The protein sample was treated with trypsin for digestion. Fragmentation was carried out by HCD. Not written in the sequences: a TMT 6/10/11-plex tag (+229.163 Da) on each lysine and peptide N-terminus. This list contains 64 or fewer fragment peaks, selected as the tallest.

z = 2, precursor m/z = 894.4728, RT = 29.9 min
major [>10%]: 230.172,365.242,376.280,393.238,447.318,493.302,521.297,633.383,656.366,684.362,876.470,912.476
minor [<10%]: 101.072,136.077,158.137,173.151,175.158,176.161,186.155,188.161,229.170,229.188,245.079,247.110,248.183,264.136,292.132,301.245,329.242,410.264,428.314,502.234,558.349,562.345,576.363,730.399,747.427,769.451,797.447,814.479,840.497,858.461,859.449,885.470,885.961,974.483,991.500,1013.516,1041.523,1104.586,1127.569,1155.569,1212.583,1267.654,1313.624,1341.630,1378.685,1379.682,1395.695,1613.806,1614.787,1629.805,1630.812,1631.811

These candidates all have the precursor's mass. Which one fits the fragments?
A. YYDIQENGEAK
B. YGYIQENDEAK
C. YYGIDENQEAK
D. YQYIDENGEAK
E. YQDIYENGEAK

D

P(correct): 99%
Annotated peaks: 101.072 = Q immonium, 136.077 = Y immonium, 230.172 = cleaved tag, 245.079 = internal-DE, 264.136 = internal-QY-CO, 292.132 = internal-QY, 365.242 = a1, 376.280 = y1, 393.238 = b1, 447.318 = y2, 493.302 = a2, 521.297 = b2, 558.349 = y3-H2O, 576.363 = y3, 633.383 = y4, 656.366 = a3, 684.362 = b3, 730.399 = y5-NH3, 747.427 = y5, 769.451 = a4, 797.447 = b4, 858.461 = y6-H2O, 859.449 = y6-NH3, 876.470 = y6, 885.470 = parent-H2O²⁺, 885.961 = parent-NH3²⁺, 912.476 = b5, 991.500 = y7, 1041.523 = b6, 1104.586 = y8, 1127.569 = a7, 1155.569 = b7, 1212.583 = b8, 1267.654 = y9, 1341.630 = b9, 1378.685 = y10-NH3, 1379.682 = y10-NH3 iso1